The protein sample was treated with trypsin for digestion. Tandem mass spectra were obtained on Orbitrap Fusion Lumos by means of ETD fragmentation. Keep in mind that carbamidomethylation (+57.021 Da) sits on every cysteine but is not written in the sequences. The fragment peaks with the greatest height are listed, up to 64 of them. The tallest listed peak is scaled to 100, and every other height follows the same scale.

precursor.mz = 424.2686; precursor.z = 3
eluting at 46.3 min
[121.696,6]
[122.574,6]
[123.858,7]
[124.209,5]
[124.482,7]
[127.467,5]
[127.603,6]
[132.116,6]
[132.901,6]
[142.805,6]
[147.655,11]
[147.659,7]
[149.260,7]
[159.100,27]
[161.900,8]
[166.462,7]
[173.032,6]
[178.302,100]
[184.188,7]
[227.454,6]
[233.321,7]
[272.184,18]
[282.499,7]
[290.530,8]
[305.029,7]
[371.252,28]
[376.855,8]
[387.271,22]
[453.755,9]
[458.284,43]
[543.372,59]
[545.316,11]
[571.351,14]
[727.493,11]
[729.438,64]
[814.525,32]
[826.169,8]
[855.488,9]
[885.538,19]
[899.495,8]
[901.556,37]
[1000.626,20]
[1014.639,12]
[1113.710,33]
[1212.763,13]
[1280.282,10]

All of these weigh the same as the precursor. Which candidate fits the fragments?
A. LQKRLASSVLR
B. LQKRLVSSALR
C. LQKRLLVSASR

The answer is A. c and z ions with a match: 15 for A, 9 for B and 7 for C.

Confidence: almost certain, 99%
Labelled peaks:
z(1): 159.100
z(2): 272.184
z(3): 371.252
c(3): 387.271
z(4): 458.284
c(4): 543.372
z(5): 545.316
z(10) 2+: 571.351
c(6): 727.493
z(7): 729.438
c(7): 814.525
z(8): 885.538
c(8): 901.556
c(9): 1000.626
z(9)+H: 1014.639
c(10): 1113.710